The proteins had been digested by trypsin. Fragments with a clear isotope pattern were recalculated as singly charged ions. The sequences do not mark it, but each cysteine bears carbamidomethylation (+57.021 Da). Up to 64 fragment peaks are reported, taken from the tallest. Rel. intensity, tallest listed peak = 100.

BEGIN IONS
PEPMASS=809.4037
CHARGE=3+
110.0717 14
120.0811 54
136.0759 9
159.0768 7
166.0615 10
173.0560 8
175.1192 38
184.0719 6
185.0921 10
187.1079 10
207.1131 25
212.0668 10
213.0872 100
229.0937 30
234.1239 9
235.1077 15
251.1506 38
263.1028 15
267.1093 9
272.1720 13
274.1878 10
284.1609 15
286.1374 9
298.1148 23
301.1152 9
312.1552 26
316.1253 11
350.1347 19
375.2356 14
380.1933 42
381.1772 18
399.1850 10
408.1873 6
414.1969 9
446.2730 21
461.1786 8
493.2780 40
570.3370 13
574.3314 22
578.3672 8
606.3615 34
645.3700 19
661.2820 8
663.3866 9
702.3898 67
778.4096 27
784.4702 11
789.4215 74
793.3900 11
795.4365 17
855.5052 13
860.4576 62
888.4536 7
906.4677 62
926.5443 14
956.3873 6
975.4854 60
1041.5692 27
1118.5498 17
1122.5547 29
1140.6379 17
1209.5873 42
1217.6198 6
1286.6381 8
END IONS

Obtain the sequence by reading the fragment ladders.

Precursor (3+) at m/z 809.4037: neutral mass 2425.189 Da.

The y ions, taken from the C-terminus, build up from water plus a proton (19.018):
y1 175.1192: +156.1014 = R
y2 274.1878: +99.0686 = V
y3 375.2356: +101.0478 = T
y4 446.2730: +71.0374 = A
y5 574.3314: +128.0584 = Q
y6 645.3700: +71.0386 = A
y7 702.3898: +57.0198 = G
y8 789.4215: +87.0317 = S
y9 860.4576: +71.0361 = A
y10 975.4854: +115.0278 = D
y11 1122.5547: +147.0693 = F
y12 1209.5873: +87.0326 = S
The whole peptide (MH+) lies 1216.61 above the last y ion, matching unidentified residues

Beginning at a proton (1.007), read the b ions from the N-terminus:
b2 251.1506: +250.1433 = a gap (could be H + L/I, in either order)
b3 380.1933: +129.0427 = E
b4 493.2780: +113.0847 = L/I
b5 606.3615: +113.0835 = L/I
b6 663.3866: +57.0251 = G
b7 778.4096: +115.0230 = D
b8 906.4677: +128.0581 = Q
b10 1118.5498: +212.0821 = a gap (could be D + P, in either order)
b11 1217.6198: +99.0700 = V

Putting the steps together: (250.1433 Da)ELLGDQ(212.0821 Da)VSFDASGAQATVR. This is not a full sequence. L is written for L/I.

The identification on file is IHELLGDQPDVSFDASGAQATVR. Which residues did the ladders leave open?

IH accounts for the 250.1433 gap (calc. 250.143).
PD accounts for the 212.0821 gap (calc. 212.080).
Total: 2425.187 Da calculated, 2425.189 Da from the precursor.

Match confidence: 0.99
Fragment annotation:
175.12 → y1
274.19 → y2
375.24 → y3
446.27 → y4
574.33 → y5
645.37 → y6
702.39 → y7
789.42 → y8
860.46 → y9
975.49 → y10
1122.55 → y11
1209.59 → y12
251.15 → b2
380.19 → b3
493.28 → b4
606.36 → b5
663.39 → b6
778.41 → b7
906.47 → b8
1118.55 → b10
1217.62 → b11
888.45 → b8-H2O
1286.64 → b12-H2O
578.37 → a5
159.08 → internal-AS
173.06 → internal-GD
185.09 → internal-PD-CO
187.11 → internal-VS
207.11 → internal-SF-CO
213.09 → internal-PD
235.11 → internal-SF
263.10 → internal-FD
267.11 → internal-HE
286.14 → internal-LGD
301.12 → internal-GDQ
312.16 → internal-PDV
350.13 → internal-SFD
399.19 → internal-PDVS
414.20 → internal-LGDQ
661.28 → internal-PDVSFD
110.07 → immonium H
120.08 → immonium F